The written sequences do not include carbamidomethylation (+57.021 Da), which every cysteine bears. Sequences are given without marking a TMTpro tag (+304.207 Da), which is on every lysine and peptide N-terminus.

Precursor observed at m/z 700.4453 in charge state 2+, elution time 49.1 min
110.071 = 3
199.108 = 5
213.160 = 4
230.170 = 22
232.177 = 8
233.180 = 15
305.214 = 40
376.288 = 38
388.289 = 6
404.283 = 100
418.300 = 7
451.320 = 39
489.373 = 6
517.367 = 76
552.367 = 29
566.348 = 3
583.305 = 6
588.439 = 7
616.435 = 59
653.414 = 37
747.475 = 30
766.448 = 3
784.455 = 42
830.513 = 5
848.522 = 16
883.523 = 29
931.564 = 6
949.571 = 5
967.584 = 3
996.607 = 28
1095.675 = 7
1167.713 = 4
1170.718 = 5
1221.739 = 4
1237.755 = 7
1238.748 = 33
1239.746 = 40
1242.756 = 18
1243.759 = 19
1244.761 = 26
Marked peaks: [(451.320, "y1 +K"), (552.367, "y2 +T"), (653.414, "y3 +T"), (784.455, "y4 +M"), (883.523, "y5 +V"), (996.607, "y6 +I"), (404.283, "b1 +V"), (517.367, "b2 +I"), (616.435, "b3 +V"), (747.475, "b4 +M"), (848.522, "b5 +T"), (949.571, "b6 +T"), (766.448, "y4-H2O"), (830.513, "b5-H2O"), (931.564, "b6-H2O"), (376.288, "a1"), (489.373, "a2"), (588.439, "a3"), (213.160, "internal-IV"), (305.214, "cleaved tag")]
Best candidate: VIVMTTK
ID confidence: confident, 99%
Not ruled out: -
Modifications: only the fixed ones | Calculated monoisotopic mass: 1398.8766 Da | Precursor mass error: -0.4 ppm | Cleavages seen: 6 of 6 | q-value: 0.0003 | From protein: Tyrosine-protein phosphatase non-receptor type 11 (PTPN11, Q06124) | Protein positions: 352-358 | Order not shown by the fragments: none

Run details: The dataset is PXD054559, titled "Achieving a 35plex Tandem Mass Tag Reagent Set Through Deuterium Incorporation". The sample under study is from Homo sapiens. Sample details: material: cells. The peptides result from digestion with trypsin. Fragmentation used: HCD.